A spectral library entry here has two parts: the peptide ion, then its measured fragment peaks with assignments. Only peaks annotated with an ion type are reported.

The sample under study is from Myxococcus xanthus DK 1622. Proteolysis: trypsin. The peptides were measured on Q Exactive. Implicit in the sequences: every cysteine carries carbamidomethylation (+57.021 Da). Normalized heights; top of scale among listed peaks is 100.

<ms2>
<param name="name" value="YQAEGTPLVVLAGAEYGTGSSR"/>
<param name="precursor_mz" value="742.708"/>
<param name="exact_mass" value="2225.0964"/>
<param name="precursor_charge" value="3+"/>
<mz_array>984.438 1055.475 727.336 564.274 292.129 959.484 856.380 860.416 927.416 1168.561 1058.552 175.119 406.205 941.471 507.253 632.263 363.167 275.102 213.160 842.405 1267.630 310.213 185.165 211.144 185.129 201.087 242.151 1040.533 409.281 349.185 157.134 492.210 200.103 258.109 173.093 183.150 262.151 329.145</mz_array>
<intensity_array>100 56 47 46 36 32 30 27 21 21 19 16 16 15 11 11 10 10 9 9 9 8 8 8 7 7 7 7 7 6 6 5 5 5 5 5 5 4</intensity_array>
<ion>"y10" "y11" "y7" "y6" "b2" "b9" "y8" "b8" "y9" "y12" "b10" "y1" "y4" "b9-18" "y5" "b6-18" "b3" "b2-17" "int. LV" "b8-18" "y13" "int. PLV" "int. LV-28" "int. PL" "int. LA" "int. AE" "int. LAG" "b10-18" "int. PLVV" "y3" "int. LA-28" "b4" "int. QA" "int. AEG" "int. AE-28" "int. PL-28" "y2" "int. QAE"</ion>
</ms2>
Conf.: 0.99

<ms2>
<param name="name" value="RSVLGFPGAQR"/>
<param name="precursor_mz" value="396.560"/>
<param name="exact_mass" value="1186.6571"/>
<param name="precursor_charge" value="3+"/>
<mz_array>120.081 513.315 264.648 528.289 431.236 86.097 632.388 175.119 660.383 485.319 343.209 374.214 155.082 84.045 456.294 158.092 101.071 511.262 112.087 226.118 428.296 127.087 129.066 286.150 157.109 315.214 414.212 303.177 496.287 326.183</mz_array>
<intensity_array>100 47 44 40 36 28 24 12 11 6 6 5 4 4 4 3 3 3 3 3 2 2 2 2 2 2 2 1 1 1</intensity_array>
<ion>"imm. F" "b5" "y5^2" "y5" "y4" "imm. L/I" "a6" "y1" "b6" "a5" "b3" "y3" "int. PG" "imm. Q-17" "b4" "y1-17" "imm. Q" "y5-17" "imm. R-17" "int. PGA" "a4" "int. PG-28" "int. GA" "y2-17" "y1-18" "a3" "y4-17" "y2" "b5-17" "b3-17"</ion>
</ms2>
Conf.: 0.99

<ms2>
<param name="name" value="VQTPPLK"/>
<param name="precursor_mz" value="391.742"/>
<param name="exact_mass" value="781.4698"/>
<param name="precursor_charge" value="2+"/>
<mz_array>72.082 454.303 84.081 86.097 228.134 70.066 555.355 129.102 147.113 357.250 211.108 666.385 171.113 130.086 199.108 211.143 183.149 333.203 537.342 227.654 308.197 683.411 84.045 74.061 665.397 260.198 200.140 409.244 329.182 436.293 230.114</mz_array>
<intensity_array>100 22 19 15 14 13 13 12 11 10 9 6 6 6 6 4 4 4 3 3 3 2 2 2 2 2 2 2 2 1 1</intensity_array>
<ion>"imm. V" "y4" "imm. K-17" "imm. L/I" "b2" "imm. P" "y5" "y1-18" "y1" "y3" "b2-17" "y6-17" "int. TP-28" "y1-17" "int. TP" "int. PL" "int. PL-28" "y6-18^2" "y5-18" "y4^2" "int. PPL" "y6" "imm. Q-17" "imm. T" "y6-18" "y2" "a2" "int. TPPL" "b3" "y4-18" "int. QT"</ion>
</ms2>
Conf.: 0.99

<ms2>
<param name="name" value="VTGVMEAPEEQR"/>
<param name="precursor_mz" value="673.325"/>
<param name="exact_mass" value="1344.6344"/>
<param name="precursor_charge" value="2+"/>
<mz_array>989.428 658.315 729.350 240.134 175.119 201.123 258.143 858.396 1145.527 329.218 173.128 101.071 183.113 261.090 357.214 303.176 332.128 104.053 664.811 561.271</mz_array>
<intensity_array>100 80 63 60 55 54 49 47 41 35 34 30 21 11 10 10 9 8 8 7</intensity_array>
<ion>"y8" "y5" "y6" "b3-18" "y1" "b2" "b3" "y7" "y10" "a4" "a2" "imm. Q" "b2-18" "int. ME" "b4" "y2" "int. MEA" "imm. M" "p-17^2" "y4"</ion>
</ms2>
Conf.: 0.99

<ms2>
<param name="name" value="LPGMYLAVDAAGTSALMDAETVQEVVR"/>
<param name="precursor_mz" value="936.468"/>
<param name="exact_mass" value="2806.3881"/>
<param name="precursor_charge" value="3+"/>
<mz_array>1145.579 1276.617 1030.549 959.515 1031.539 830.476 630.359 960.500 729.429 502.300 274.187 1102.554 845.455 1389.718 373.257 1159.583 746.390 633.306 1128.547 562.270 941.510 675.354 1329.669 1260.631 318.111 1127.576 1418.702 357.177 1460.742 211.143</mz_array>
<intensity_array>100 98 68 58 58 58 51 45 32 30 28 27 27 26 23 18 17 16 9 9 8 8 8 8 7 7 6 6 6 6</intensity_array>
<ion>"y10" "y11" "y9" "y8" "b10" "y7" "y5" "b9" "y6" "y4" "y2" "b11" "b8" "y12" "y3" "b12" "b7" "int. PGMYLA" "y10-17" "b5" "y8-18" "b6" "b14-18" "b13" "int. MDA" "y10-18" "b15" "int. VQE" "y13" "b2"</ion>
</ms2>
Conf.: 0.95